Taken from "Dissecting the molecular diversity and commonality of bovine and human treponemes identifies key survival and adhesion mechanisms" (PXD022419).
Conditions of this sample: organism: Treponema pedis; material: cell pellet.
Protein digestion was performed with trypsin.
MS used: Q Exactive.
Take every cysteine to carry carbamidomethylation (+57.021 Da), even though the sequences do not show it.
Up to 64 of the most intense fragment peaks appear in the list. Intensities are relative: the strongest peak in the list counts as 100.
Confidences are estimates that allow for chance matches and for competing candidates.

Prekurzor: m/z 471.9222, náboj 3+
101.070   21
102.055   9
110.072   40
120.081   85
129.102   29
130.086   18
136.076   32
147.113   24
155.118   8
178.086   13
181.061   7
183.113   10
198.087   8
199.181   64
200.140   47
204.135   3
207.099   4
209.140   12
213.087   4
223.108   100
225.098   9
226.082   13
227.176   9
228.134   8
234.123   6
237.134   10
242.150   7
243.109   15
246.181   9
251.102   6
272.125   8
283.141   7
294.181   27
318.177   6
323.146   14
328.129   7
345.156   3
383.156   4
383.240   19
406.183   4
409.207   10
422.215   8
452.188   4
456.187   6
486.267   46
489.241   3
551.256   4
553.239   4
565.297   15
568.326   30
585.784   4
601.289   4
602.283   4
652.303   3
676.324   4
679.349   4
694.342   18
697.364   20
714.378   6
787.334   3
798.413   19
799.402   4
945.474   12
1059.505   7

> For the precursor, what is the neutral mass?
1412.745 Da, which is the difference m/z − 1.00728 multiplied by 3.

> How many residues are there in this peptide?
A total of 12 residues.

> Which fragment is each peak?
y1 +K (147.113); y2 +V (246.181); y3 +H (383.240); y5 +GQ (568.326); y6 +E (697.364); y7 +T (798.413); y8 +F (945.474); b2 +LI (227.176); y1-H2O (129.102); y1-NH3 (130.086); y6-H2O (679.349); y10-NH3 2+ (585.784); a2 (199.181); internal GQH (323.146); internal GQHV (422.215); internal EGQH (452.188); imm(Q) (101.070); imm(E) (102.055); imm(H) (110.072); imm(F) (120.081)

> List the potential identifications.
#1 LIQNFTEGQHVK | near certain, 99%

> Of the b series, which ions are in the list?
b2.